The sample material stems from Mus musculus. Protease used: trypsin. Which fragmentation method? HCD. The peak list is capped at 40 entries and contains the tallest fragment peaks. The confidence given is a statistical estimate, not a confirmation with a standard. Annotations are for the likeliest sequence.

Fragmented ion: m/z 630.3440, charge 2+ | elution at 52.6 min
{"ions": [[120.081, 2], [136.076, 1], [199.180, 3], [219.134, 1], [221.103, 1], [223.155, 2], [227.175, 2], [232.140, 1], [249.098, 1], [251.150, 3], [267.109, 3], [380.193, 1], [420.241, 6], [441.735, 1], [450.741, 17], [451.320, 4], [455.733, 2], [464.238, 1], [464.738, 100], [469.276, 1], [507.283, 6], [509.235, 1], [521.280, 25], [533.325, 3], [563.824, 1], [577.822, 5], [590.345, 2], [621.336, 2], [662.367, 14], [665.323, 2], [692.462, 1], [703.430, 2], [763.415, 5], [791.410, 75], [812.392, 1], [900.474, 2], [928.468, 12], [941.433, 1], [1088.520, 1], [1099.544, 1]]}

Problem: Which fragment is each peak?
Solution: 219.13 (y2 +IS), 469.28 (y4 +HI), 420.24 (b1 +(+304.21)-D), 533.33 (b2 +L), 662.37 (b3 +E), 791.41 (b4 +E), 928.47 (b5 +H), 464.74 (b5(2+)), 521.28 (b6(2+) +I), 577.82 (b7(2+) +I), 455.73 (b5-H2O(2+)), 763.42 (a4), 900.47 (a5), 621.34 (prec-H2O(2+)), 199.18 (internal-II-CO), 223.16 (internal-HI-CO), 227.18 (internal-II), 249.10 (internal-EH-H2O), 251.15 (internal-HI), 267.11 (internal-EH), 380.19 (internal-EHI), 509.24 (internal-LEEH)

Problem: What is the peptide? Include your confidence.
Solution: (+304.21)-DLEEHIIS [near certain, 99%]

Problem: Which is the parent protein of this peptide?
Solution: Cullin-5 (Cul5, Q9D5V5), residues 313 to 320.